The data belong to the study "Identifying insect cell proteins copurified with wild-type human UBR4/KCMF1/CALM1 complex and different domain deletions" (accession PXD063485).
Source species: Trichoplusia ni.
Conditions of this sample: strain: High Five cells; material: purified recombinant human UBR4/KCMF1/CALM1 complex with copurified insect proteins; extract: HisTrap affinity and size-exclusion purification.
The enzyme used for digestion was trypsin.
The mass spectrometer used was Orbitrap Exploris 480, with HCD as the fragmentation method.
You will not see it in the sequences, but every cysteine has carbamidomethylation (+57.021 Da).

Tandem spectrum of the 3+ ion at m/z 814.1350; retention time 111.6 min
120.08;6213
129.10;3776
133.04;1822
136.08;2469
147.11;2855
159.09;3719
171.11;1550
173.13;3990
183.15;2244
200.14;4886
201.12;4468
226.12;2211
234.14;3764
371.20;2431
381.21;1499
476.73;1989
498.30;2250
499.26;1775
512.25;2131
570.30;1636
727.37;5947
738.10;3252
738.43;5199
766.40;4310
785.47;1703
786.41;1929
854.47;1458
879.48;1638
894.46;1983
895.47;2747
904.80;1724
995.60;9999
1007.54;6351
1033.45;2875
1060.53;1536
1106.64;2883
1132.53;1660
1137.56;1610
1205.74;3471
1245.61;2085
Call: N[Deamidated]LPPTELLDLQPLPISALRNPK (more likely than not, 75%) / NLPPTELLDLQPLPISALRNPK at M+1 (less likely, 10%) / none of these (less likely, 15%)
Taxon: Trichoplusia ni | Neutral mass: 2439.383 Da
Explained peaks (first sequence):
120.08;6213 "unassigned"
129.10;3776 "y1-H2O"
133.04;1822 "unassigned"
136.08;2469 "unassigned"
147.11;2855 "y1"
159.09;3719 "unassigned"
171.11;1550 "unassigned"
173.13;3990 "unassigned"
183.15;2244 "unassigned"
200.14;4886 "unassigned"
201.12;4468 "a2"
226.12;2211 "unassigned"
234.14;3764 "unassigned"
371.20;2431 "unassigned"
381.21;1499 "unassigned"
476.73;1989 "unassigned"
498.30;2250 "y9²⁺"
499.26;1775 "unassigned"
512.25;2131 "unassigned"
570.30;1636 "unassigned"
727.37;5947 "unassigned"
738.10;3252 "y20³⁺"
738.43;5199 "y20³⁺ 13C"
766.40;4310 "b7"
785.47;1703 "y7"
786.41;1929 "unassigned"
854.47;1458 "unassigned"
879.48;1638 "b8"
894.46;1983 "unassigned"
895.47;2747 "unassigned"
904.80;1724 "unassigned"
995.60;9999 "y9"
1007.54;6351 "unassigned"
1033.45;2875 "unassigned"
1060.53;1536 "unassigned"
1106.64;2883 "y20²⁺"
1132.53;1660 "unassigned"
1137.56;1610 "unassigned"
1205.74;3471 "y11"
1245.61;2085 "unassigned"